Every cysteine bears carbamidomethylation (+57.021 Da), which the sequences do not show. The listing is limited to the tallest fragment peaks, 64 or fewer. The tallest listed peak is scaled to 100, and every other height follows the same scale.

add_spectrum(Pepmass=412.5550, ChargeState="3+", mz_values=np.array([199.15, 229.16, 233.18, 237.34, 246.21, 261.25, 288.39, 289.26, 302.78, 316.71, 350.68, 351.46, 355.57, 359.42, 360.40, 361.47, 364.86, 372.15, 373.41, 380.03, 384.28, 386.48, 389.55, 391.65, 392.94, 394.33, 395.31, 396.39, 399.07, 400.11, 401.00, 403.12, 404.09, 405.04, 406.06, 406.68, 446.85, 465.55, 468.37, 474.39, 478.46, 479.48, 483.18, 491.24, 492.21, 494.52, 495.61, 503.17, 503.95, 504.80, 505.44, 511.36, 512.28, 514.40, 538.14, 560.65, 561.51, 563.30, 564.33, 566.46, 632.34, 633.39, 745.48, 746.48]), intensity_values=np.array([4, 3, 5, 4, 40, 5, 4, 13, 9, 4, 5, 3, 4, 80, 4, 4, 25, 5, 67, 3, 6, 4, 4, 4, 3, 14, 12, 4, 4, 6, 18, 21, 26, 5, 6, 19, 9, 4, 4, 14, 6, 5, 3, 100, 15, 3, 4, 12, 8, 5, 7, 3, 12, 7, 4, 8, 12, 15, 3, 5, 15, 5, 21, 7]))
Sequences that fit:
* NLHLPGISDNR - near certain
Molecular formula: C52H86N18O17 | Monoisotopic mass: 1234.6418 Da | Precursor error: +1.1 ppm | Neutral mass: 1234.643 Da | Order taken from the database: L2-G6, N10-R11
Annotated peaks:
289.26 y2
404.09 y3
491.24 y4
246.21 y4^2
302.78 y5^2
561.51 y10^2
632.34 b6
745.48 b7
373.41 b7^2
474.39 b9^2
406.68 precursor-H2O^3
405.04 y3 13C
492.21 y4 13C
633.39 b6 13C
746.48 b7 13C

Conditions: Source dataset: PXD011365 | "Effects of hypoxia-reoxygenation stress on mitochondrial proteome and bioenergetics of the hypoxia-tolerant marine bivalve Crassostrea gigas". Sample organism: Magallana gigas. Sample details: material: gill mitochondria; extract: phosphoprotein-enriched mitochondrial proteins. The protein sample was treated with trypsin for digestion. Low-resolution MS/MS; allow 0.5 m/z on fragment masses.